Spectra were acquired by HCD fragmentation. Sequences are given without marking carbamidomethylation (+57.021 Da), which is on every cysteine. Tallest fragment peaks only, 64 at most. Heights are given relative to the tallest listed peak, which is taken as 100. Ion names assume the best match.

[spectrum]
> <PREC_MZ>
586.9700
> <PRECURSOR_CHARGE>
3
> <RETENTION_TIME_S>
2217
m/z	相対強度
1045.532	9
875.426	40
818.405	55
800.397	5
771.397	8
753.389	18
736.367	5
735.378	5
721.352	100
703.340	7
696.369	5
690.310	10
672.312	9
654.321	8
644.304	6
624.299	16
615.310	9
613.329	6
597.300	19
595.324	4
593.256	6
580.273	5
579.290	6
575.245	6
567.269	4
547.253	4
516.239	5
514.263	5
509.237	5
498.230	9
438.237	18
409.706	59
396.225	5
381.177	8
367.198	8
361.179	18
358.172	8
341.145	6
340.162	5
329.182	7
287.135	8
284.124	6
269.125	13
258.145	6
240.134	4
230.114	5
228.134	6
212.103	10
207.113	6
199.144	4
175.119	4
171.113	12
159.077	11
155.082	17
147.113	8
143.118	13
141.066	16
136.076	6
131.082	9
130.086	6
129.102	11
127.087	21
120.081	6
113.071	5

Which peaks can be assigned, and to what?
ion	m/z
y1 +K	147.113
y3 +GY	367.198
y4 +A	438.237
y6 +GE	624.299
y7 +P	721.352
y7(2+)	361.179
y8 +P	818.405
y8(2+)	409.706
y9 +G	875.426
y11 +GL	1045.532
b2 +GT	159.077
b3 +Q	287.135
b4 +A	358.172
b6 +SA	516.239
b7 +V	615.310
b9 +VG	771.397
y1-H2O	129.102
y1-NH3	130.086
y7-H2O	703.340
y8-H2O	800.397
y11-H2O(2+)	514.263
y13-H2O(2+)	613.329
b2-H2O	141.066
b3-H2O	269.125
b4-H2O	340.162
b4-NH3	341.145
b6-H2O	498.230
b7-H2O	597.300
b8-H2O	696.369
b9-H2O	753.389
a2	131.082
int. GP-CO	127.087
int. AV-CO	143.118
int. GP	155.082
int. AV	171.113
int. VV	199.144
int. TQ-H2O	212.103
int. GLG	228.134
int. TQ	230.114
int. SAV-H2O	240.134
int. SAV	258.145
int. PGE	284.124
int. ASAV	329.182
int. PPGE	381.177
int. PPGEAG	509.237
int. PGEAGY	575.245
immonium Y	136.076

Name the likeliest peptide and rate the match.
GTQASAVVGLGPPGEAGYK 0.99

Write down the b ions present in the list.
b2, b3, b4, b6, b7 and b9.

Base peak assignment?
The peak at m/z 721.352 comes from y7, that is, the last 7 residues (PGEAGYK), charge 1+.

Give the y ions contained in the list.
y1, y3, y4, y6, y7, y8, y9 and y11.

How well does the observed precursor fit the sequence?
-3.8 ppm, based on a calculated m/z of 586.9722.